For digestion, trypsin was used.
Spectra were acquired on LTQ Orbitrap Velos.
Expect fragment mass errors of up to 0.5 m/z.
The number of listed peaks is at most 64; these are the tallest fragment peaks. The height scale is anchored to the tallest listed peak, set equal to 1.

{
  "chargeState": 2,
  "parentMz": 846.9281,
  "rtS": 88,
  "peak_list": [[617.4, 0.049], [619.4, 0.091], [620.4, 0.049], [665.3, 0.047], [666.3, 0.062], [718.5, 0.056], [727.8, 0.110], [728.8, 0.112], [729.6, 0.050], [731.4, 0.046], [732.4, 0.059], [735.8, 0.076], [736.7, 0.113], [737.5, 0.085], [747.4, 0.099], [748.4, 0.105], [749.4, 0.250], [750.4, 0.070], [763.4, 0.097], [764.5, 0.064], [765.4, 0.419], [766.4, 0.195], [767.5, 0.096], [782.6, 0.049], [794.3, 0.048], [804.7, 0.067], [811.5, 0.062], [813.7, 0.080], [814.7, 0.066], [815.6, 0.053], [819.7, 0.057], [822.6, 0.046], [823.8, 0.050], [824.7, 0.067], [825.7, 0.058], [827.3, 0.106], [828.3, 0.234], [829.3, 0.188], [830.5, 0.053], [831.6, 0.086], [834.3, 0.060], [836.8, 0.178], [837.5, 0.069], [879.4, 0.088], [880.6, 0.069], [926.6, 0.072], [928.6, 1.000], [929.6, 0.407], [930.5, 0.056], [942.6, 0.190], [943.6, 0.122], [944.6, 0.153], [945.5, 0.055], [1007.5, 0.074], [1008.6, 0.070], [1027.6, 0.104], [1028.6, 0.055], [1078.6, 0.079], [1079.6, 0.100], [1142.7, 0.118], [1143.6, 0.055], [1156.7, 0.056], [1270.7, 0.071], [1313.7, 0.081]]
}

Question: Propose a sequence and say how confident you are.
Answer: GYW[+15.9949]QDVPLTDILTR [85%]

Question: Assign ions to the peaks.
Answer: y5 = 617.4, b5 = 666.3, y6 = 718.5, b6-H2O = 747.4, b6-NH3 = 748.4, b6 = 765.4, b6 iso1 = 766.4, y7 = 831.6, y8 = 928.6, y8 iso1 = 929.6, y9 = 1027.6, y9 iso1 = 1028.6, y10 = 1142.7, y10 iso1 = 1143.6, y11 = 1270.7